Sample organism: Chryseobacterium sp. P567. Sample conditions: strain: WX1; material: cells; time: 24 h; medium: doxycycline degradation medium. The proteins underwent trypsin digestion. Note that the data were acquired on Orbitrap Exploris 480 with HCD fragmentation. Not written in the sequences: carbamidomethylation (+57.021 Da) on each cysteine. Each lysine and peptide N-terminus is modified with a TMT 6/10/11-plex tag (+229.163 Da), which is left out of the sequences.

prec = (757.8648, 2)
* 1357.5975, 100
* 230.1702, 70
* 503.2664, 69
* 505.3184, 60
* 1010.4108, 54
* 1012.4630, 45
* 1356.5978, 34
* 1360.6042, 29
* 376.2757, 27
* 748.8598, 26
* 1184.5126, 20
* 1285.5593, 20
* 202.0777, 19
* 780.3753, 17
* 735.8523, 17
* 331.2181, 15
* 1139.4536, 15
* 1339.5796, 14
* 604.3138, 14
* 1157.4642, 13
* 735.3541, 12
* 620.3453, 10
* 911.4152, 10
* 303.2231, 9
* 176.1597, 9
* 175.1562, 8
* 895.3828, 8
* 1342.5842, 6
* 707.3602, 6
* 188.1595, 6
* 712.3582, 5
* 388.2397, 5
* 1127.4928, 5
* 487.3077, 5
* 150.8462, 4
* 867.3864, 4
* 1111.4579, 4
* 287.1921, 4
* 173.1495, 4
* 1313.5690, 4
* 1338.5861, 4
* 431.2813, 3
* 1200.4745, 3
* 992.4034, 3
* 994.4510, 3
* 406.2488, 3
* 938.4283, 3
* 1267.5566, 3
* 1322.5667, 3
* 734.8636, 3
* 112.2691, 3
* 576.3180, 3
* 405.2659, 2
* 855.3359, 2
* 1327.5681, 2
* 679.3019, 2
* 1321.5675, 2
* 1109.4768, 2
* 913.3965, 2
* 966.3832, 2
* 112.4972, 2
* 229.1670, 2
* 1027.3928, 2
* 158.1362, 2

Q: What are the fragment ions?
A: 376.2757 (y1 +K), 505.3184 (y2 +E), 620.3453 (y3 +D), 780.3753 (y4 +C), 911.4152 (y5 +M), 1012.4630 (y6 +T), 1127.4928 (y7 +D), 1184.5126 (y8 +G), 331.2181 (b1 +T), 388.2397 (b2 +G), 503.2664 (b3 +D), 604.3138 (b4 +T), 735.3541 (b5 +M), 895.3828 (b6 +C), 1010.4108 (b7 +D), 1139.4536 (b8 +E), 487.3077 (y2-H2O), 994.4510 (y6-H2O), 1109.4768 (y7-H2O), 992.4034 (b7-H2O), 303.2231 (a1), 576.3180 (a4), 707.3602 (a5), 867.3864 (a6), 1111.4579 (a8), 748.8598 (prec-H2O²⁺), 230.1702 (cleaved tag)

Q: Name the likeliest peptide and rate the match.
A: TGDTMCDEK, 99%

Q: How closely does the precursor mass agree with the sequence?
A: Compared with the calculated m/z (757.8652), the error amounts to -0.5 ppm.

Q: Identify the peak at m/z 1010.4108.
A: At m/z 1010.4108 the ion is b7, which denotes the first 7 residues (TGDTMCD), charge 1+.

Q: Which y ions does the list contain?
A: y1, y2, y3, y4, y5, y6, y7 and y8.